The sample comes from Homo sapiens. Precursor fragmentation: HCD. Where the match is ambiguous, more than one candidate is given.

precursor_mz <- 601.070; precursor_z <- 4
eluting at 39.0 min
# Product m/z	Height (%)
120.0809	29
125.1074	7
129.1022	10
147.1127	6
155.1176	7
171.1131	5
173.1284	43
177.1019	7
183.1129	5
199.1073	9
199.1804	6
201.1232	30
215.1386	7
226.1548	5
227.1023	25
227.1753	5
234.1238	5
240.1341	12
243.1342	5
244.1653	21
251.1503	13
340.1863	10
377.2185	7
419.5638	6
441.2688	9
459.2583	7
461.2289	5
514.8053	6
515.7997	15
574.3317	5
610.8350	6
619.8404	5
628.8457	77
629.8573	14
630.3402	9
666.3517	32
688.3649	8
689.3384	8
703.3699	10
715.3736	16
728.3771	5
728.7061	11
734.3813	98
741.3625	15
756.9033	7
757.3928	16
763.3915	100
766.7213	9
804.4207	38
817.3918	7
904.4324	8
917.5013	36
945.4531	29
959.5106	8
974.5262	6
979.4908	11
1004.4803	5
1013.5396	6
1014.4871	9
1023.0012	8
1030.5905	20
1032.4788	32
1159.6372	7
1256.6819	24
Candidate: LSGFGGRVDAGQPELLTERSSPK (99%)
Calculated mass: 2400.2397 Da | Explained intensity: 72% | Bond coverage: 14 of 22 | Protein's organism: Homo sapiens | Order not shown by the fragments: G5-D9, A10-Q12, R19-S21
Marked peaks: 120.08 is imm F | 129.10 is y1-H2O | 147.11 is y1 | 173.13 is a2 | 183.11 is b2-H2O | 199.11 is internal PE-CO | 199.18 is internal LL-CO | 201.12 is b2 | 215.14 is internal LT | 226.15 is y2-H2O | 227.10 is internal PE | 227.18 is internal LL | 240.13 is b3-H2O | 243.13 is internal EL | 244.17 is y2 | 340.19 is internal PEL | 419.56 is y11 3+ | 459.26 is y8 2+ | 515.80 is y9 2+ | 574.33 is y5 | 619.84 is y11-H2O 2+ | 628.85 is y11 2+ | 666.35 is y19 3+ | 703.37 is y6 | 715.37 is y20 3+ | 734.38 is y21 3+ | 756.90 is y14 2+ | 757.39 is b8-NH3 | 763.39 is y22 3+ | 804.42 is y7 | 917.50 is y8 | 1030.59 is y9 | 1159.64 is y10 | 1256.68 is y11